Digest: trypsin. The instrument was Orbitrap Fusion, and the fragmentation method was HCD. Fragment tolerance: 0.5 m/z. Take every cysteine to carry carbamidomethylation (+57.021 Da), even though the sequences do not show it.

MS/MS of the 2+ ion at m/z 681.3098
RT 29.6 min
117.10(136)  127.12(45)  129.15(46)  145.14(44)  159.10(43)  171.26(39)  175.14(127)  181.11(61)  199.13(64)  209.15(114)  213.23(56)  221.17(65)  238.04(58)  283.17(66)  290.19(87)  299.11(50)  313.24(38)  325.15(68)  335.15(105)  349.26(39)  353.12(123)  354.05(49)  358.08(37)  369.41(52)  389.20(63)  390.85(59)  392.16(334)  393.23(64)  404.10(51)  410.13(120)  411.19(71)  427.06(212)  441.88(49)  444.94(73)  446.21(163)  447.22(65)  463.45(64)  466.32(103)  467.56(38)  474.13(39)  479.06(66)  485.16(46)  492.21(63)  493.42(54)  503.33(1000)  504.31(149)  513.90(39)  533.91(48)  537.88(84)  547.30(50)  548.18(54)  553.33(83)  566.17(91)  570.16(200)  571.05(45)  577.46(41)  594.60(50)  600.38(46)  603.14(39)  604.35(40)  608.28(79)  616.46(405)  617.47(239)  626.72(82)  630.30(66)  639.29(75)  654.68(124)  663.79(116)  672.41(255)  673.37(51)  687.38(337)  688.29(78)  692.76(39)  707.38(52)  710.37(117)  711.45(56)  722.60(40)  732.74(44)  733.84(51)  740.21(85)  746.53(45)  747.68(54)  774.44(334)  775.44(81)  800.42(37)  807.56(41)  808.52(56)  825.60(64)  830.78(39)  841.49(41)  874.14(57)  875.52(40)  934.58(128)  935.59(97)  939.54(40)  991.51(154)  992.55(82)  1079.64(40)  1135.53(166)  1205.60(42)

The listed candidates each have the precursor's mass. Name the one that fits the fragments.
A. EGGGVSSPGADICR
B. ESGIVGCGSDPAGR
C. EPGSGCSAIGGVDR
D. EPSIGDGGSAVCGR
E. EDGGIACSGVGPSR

C. Compare the matched b and y ions: 4 for A, 3 for B, 13 for C, 8 for D and 4 for E.

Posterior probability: 99%
Matched peaks: y1+ 175.14, y2+ 290.19, y3+ 389.20, y4+ 446.21, y5+ 503.33, y6+ 616.46, y7+ 687.38, y8+ 774.44, y9+ 934.58, y10+ 991.51, y12+ 1135.53, b2-H2O+ 209.15, b4-H2O+ 353.12, b5-H2O+ 410.13, b6-H2O+ 570.16, a2+ 199.13, precursor-H2O++ 672.41, y4+ iso1 447.22, y5+ iso1 504.31, b6-H2O+ iso1 571.05, y7+ iso1 688.29, y8+ iso1 775.44, y9+ iso1 935.59, y10+ iso1 992.55